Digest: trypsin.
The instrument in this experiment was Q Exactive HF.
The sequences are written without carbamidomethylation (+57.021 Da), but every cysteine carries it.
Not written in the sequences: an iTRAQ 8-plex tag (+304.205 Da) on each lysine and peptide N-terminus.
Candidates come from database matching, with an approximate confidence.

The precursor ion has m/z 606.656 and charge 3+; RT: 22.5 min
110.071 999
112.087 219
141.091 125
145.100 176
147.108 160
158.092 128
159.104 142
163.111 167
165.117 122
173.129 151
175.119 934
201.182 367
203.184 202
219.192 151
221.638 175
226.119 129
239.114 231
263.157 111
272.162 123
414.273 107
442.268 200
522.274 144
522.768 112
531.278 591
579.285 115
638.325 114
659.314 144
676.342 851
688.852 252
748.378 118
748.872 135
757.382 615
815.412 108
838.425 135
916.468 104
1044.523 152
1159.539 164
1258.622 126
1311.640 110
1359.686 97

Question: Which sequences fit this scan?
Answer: HTVDQTRPGAFER (0.99)

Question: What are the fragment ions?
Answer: 175.119 y_1, 226.119 y_3^2+, 522.274 y_4, 579.285 y_5, 676.342 y_6, 531.278 y_9^2+, 638.325 y_11^2+, 688.852 y_12^2+, 442.268 b_1, 221.638 b_1^2+, 272.162 b_2^2+, 158.092 y_1-NH3, 659.314 y_6-NH3, 815.412 y_7-NH3, 916.468 y_8-NH3, 1044.523 y_9-NH3, 522.768 y_9-NH3^2+, 1159.539 y_10-NH3, 1258.622 y_11-NH3, 1359.686 y_12-NH3, 263.157 b_2-H2O^2+, 414.273 a_1, 110.071 imm H, 112.087 imm R-NH3

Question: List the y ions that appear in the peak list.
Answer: y1, y3, y4, y5, y6, y9, y11 and y12.